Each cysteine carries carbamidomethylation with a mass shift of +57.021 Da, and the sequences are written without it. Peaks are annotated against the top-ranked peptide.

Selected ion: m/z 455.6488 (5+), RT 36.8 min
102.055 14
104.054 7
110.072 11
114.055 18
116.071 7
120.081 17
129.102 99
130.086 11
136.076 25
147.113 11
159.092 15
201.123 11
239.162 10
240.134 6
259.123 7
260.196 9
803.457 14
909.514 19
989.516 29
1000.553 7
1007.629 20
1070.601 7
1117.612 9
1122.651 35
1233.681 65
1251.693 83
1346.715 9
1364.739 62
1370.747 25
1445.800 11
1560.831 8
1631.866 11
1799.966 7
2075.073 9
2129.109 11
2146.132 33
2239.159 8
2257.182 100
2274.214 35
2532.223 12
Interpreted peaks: 102.055 Imm-E | 129.102 y1-H2O | 130.086 y1-NH3 | 147.113 y1 | 159.092 Imm-W | 201.123 y2-NH3 | 803.457 y7 | 989.516 y8 | 1117.612 y9 | 1445.800 y12 | 1560.831 y13 | 1631.866 y14 | 2075.073 y17 | 2129.109 y18-NH3 | 2146.132 y18 | 2274.214 precursor
Peptide candidates:
1) KAWEKADINTKWAATRWAK 99%
Chemical formula: C105H160N30O27; Theoretical neutral mass: 2273.2069 Da; Share of listed intensity explained: 36%; Bond coverage: 9 of 18; Order not fixed by the main ion series: W3-K5, I8-T10, A13-A18

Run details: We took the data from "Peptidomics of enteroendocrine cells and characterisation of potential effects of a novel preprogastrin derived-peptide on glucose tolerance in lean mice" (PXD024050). Sample: Mus musculus. The spectra come from peptides that were not subjected to protease digestion. The experiment used Q Exactive as its mass spectrometer.